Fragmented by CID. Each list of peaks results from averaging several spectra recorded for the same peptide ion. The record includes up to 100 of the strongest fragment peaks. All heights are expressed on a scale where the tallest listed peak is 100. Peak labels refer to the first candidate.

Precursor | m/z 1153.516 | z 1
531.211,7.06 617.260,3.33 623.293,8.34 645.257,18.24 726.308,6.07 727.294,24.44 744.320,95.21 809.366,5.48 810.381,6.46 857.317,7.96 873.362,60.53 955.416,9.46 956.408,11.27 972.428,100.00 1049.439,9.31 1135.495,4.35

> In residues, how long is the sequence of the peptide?
9 residues.

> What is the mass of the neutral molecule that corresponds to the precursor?
With 1.00728 as the proton mass, (m/z − 1.00728) × 1 = 1152.509 Da.

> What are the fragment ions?
623.293 (y(5)); 809.366 (y(6) +W); 531.211 (b(4)); 645.257 (b(5) +N); 744.320 (b(6) +V); 873.362 (b(7) +E); 972.428 (b(8) +V); 1049.439 (y(8)-17); 726.308 (b(6)-18); 727.294 (b(6)-17); 955.416 (b(8)-17); 617.260 (a(5)); 1135.495 (precursor-18); 956.408 (b(8)-17 isotope)

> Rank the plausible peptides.
SEQWNVEVY [confident]

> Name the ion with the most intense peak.
That's b(8) at m/z 972.428, in other words the first 8 residues (SEQWNVEV), charge 1+.

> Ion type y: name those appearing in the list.
y5 and y6.

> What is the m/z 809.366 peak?
m/z 809.366 is due to y(6), that is, the last 6 residues (WNVEVY), charge 1+.

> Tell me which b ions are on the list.
b4, b5, b6, b7 and b8.